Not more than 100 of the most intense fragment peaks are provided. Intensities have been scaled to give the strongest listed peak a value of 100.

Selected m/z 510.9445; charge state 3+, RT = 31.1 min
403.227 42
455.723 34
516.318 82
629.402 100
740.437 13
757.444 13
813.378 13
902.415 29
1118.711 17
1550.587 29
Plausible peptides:
1) LKNESDSQLLDIR	highly likely
Molecular formula: C64H111N19O24
Theoretical neutral mass: 1529.8049 Da
Bonds covered: 4 of 12
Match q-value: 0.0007
Stretches of unproven order: L1-S7, D11-R13
Fragment assignments: 403.227 is y3, 516.318 is y4, 629.402 is y5, 740.437 is y6-17, 757.444 is y6, 902.415 is b8

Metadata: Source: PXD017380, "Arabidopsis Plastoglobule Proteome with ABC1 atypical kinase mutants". The sample was obtained from Arabidopsis thaliana. Conditions of this sample: strain: Col-0; time: 2.5 weeks growth; medium: soil, 16 hour photoperiod. The proteins had been digested by trypsin. Source instrument: Q Exactive.